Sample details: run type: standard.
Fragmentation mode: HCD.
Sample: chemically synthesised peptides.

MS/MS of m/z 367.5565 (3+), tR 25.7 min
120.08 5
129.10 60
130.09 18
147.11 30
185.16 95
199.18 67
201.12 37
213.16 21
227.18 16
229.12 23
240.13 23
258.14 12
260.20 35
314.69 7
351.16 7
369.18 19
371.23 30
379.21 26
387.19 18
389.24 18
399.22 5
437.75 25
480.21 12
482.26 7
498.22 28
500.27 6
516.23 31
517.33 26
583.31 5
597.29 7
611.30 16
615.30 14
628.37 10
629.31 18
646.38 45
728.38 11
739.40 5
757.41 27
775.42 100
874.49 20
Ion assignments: 775.42 y6, 185.16 int(LV-CO), 199.18 a2, 129.10 y1-H2O, 646.38 y5, 201.12 int(VE-CO), 260.20 y2, 516.23 int(EEKE), 371.23 y3-H2O, 147.11 y1, 757.41 y6-H2O, 379.21 y6-H2O^2, 517.33 y4, 437.75 y7^2, 240.13 int(EK-H2O), 229.12 int(VE), 213.16 int(LV), 874.49 y7, 369.18 int(EEK-H2O), 389.24 y3, 387.19 int(EEK), 130.09 y1-NH3, 227.18 b2, 258.14 int(EK), 628.37 y5-H2O, 314.69 y5-H2O^2, 500.27 int(EKEL)
Hits:
  LLVEEKELK, probability 0.99
Mods: none; Calculated monoisotopic mass: 1099.6489 Da; Precursor neutral mass: 1099.648 Da; Residues the ladder does not order: none